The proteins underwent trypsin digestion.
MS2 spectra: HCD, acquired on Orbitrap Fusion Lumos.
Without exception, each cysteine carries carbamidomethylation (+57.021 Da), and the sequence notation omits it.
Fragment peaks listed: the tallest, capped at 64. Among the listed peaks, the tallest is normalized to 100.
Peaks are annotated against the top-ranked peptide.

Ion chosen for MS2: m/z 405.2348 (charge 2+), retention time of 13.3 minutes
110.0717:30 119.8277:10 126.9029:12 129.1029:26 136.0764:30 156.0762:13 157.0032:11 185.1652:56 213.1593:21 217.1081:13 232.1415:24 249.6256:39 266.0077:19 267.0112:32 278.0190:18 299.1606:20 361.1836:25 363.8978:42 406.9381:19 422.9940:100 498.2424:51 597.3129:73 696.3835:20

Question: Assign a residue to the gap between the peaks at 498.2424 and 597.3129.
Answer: The gap amounts to 99.0705; the matching residue is valine (V) at residue mass 99.0684.

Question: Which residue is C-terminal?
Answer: Arginine (R)

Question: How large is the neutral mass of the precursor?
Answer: 808.455 Da = 2 × (m/z − 1.00728).

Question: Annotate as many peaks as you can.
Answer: {"y2 +GR": 232.1415, "y3 +E": 361.1836, "y4 +H": 498.2424, "y4^2+": 249.6256, "y5 +V": 597.3129, "y5^2+": 299.1606, "y6 +V": 696.3835, "b2 +IV": 213.1593, "a2": 185.1652, "imm. H": 110.0717}

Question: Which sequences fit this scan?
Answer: IVVHEGR
Estimated probability: 0.98
Competing matches: none in contention

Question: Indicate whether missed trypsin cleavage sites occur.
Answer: None present.

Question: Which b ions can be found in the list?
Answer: b2.

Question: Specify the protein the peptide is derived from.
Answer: Putative ribosomal large subunit pseudouridine synthase SVR1, chloroplastic (SVR1, Q8L960), residues 352 to 358 (shared; other genes: 3).